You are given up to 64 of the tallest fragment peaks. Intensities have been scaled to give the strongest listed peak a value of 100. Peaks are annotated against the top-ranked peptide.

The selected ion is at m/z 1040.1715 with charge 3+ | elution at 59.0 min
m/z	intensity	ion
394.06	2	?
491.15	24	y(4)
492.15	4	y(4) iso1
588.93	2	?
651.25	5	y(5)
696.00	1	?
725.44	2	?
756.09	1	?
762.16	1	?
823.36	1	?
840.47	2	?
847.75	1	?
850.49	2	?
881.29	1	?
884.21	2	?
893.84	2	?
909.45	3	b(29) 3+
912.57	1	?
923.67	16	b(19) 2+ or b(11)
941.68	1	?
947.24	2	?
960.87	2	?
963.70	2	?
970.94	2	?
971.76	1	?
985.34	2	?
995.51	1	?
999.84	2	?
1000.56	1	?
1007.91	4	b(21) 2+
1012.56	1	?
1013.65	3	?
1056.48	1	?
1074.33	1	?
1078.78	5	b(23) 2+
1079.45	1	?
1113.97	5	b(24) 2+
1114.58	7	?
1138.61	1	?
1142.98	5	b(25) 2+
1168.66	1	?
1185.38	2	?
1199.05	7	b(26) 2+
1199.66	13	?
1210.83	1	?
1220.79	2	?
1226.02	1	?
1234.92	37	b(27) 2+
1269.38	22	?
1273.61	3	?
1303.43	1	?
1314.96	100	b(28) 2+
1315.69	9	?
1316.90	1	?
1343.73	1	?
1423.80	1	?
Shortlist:
* RGASAAGPGPTPRPPPC[+57.0215]AFPAAAAGLAC[+57.0215]PPDY	very likely
Monoisotopic mass: 3117.4913 Da
Mass error: +0.4 ppm
Bonds covered: 8 of 31
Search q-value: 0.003
Observed mass: 3117.493 Da
Stretches of unproven order: R1-A21, P30-Y32

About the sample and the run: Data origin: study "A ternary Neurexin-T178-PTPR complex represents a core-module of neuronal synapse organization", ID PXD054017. Species in the dataset: Mus musculus and Rattus norvegicus. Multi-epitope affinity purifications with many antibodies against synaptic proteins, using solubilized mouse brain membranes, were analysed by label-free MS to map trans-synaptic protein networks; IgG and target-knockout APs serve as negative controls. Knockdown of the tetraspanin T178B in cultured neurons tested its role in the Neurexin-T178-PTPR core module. Recorded for this sample: material: brain membrane fraction; treatment: affinity purification with anti-NXPH3; method: Orbitrap Elite, CID top10. Proteins were cut into peptides with trypsin. MS/MS fragmentation: CID. The fragment scans are low resolution (about ±0.5 m/z).